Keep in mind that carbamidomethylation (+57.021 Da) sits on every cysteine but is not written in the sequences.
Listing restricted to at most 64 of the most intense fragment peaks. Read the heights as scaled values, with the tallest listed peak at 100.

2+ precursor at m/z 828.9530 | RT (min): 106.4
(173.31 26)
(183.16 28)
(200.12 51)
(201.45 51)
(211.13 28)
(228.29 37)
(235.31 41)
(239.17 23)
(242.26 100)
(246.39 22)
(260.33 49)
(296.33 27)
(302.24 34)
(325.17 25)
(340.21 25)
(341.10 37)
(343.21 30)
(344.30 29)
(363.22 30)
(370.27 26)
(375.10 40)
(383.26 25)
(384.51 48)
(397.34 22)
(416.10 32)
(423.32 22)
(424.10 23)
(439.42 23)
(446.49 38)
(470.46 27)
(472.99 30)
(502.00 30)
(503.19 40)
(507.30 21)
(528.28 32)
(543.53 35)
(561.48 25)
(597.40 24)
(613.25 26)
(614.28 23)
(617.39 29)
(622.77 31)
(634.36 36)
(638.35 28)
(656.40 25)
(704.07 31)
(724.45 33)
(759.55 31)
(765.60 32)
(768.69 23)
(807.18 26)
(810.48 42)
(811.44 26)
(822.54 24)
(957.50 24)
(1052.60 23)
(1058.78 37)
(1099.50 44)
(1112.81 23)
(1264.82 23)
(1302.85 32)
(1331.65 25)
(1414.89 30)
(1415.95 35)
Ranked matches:
1. LQIDEGLMNQLAALK - 90%
PTMs: none
Molecular formula: C72H125N19O23S
Monoisotopic mass: 1655.8916 Da
Matched intensity: 16%
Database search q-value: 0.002
Organism: Deinococcus radiodurans
Precursor neutral mass: 1655.891 Da
Fragment ions:
m/z 242.26: b2
m/z 260.33: y2
m/z 470.46: b4
m/z 638.35: b6-H2O
m/z 656.40: b6
m/z 1058.78: y10
m/z 1302.85: y12
m/z 1415.95: y13

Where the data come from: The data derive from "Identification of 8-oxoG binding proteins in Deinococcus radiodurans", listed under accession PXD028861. The biological material was derived from Deinococcus radiodurans R1 = ATCC 13939 = DSM 20539. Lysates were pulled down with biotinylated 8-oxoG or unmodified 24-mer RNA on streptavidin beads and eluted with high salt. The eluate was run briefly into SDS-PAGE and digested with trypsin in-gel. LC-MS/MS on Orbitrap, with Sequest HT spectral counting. Recorded for this sample: strain: R1 (ATCC 13939); material: whole-cell lysate; genotype: wild type; treatment: 8-oxoG-modified RNA bait; medium: TGY; time: harvested at OD600 0.8; extract: RNA affinity pull-down eluate. Peptides were generated by digestion with trypsin. Note that fragmentation was by HCD. Fragment tolerance: 0.5 m/z.